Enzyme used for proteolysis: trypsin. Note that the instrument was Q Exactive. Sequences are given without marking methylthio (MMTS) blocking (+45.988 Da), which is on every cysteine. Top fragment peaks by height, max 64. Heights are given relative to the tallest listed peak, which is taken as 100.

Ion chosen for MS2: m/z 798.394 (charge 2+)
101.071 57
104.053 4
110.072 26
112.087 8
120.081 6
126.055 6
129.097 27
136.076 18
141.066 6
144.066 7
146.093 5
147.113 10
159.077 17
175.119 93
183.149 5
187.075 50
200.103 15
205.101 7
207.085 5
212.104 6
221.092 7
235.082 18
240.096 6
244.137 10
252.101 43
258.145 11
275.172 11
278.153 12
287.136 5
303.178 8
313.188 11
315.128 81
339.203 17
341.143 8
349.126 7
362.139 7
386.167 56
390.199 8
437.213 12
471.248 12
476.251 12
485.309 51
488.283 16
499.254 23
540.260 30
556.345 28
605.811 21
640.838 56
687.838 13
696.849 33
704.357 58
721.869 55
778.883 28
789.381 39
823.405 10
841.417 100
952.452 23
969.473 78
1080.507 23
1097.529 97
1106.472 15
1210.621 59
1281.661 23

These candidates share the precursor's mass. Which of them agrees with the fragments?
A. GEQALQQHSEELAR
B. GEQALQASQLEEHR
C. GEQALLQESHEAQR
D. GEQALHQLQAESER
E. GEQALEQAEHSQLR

Option: A; peptide: GEQALQQHSEELAR.

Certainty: 99%
Annotated peaks:
y1: 175.119
y4: 488.283
y6: 704.357
y7: 841.417
y8: 969.473
y9: 1097.529
y10: 1210.621
y10^2+: 605.811
y11: 1281.661
b2: 187.075
b3: 315.128
b4: 386.167
b5: 499.254
y7-H2O: 823.405
y8-NH3: 952.452
y9-NH3: 1080.507
y9-H2O^2+: 540.260
y12-NH3^2+: 696.849
a2: 159.077
a3: 287.136
precursor-H2O^2+: 789.381
internal QA: 200.103
internal QAL: 313.188
Q immonium: 101.071
H immonium: 110.072
R-NH3 immonium: 112.087